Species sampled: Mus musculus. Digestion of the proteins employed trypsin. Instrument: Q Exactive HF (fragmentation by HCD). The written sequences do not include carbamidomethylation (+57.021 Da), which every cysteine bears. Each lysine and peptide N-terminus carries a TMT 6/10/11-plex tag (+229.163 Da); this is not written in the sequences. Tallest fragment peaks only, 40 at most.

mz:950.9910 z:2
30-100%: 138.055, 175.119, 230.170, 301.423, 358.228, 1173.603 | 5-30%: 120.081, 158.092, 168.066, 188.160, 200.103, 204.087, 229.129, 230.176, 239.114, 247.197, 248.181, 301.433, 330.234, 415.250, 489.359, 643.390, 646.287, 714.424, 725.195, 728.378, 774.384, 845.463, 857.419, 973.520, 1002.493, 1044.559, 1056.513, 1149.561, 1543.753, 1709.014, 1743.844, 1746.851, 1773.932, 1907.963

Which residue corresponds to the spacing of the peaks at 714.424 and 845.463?
Measured gap 131.039 versus residue mass 131.040: a match to methionine (M).

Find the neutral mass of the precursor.
Subtract 1.00728 from the m/z and multiply the result by 2: 1899.967 Da.

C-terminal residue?
Arginine, R.

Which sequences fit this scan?
QGPTDEAQMAAAAALAR
Confidence: near certain, 99%

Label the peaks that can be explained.
y1-NH3 158.092, y1 175.119, y2-NH3 229.129, whole tag 230.170, a1 330.234, b1 358.228, b2 415.250, y7 643.390, y8 714.424, b5 728.378, y9 845.463, b6 857.419, y10 973.520, y11 1044.559, b8 1056.513, y12 1173.603, y16 1543.753

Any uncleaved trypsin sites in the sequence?
Zero.

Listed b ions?
b1, b2, b5, b6 and b8.

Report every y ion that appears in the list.
y1, y7, y8, y9, y10, y11, y12 and y16.

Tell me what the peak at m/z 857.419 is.
m/z 857.419 is assigned as b6, that is, the first 6 residues (QGPTDE), charge 1+.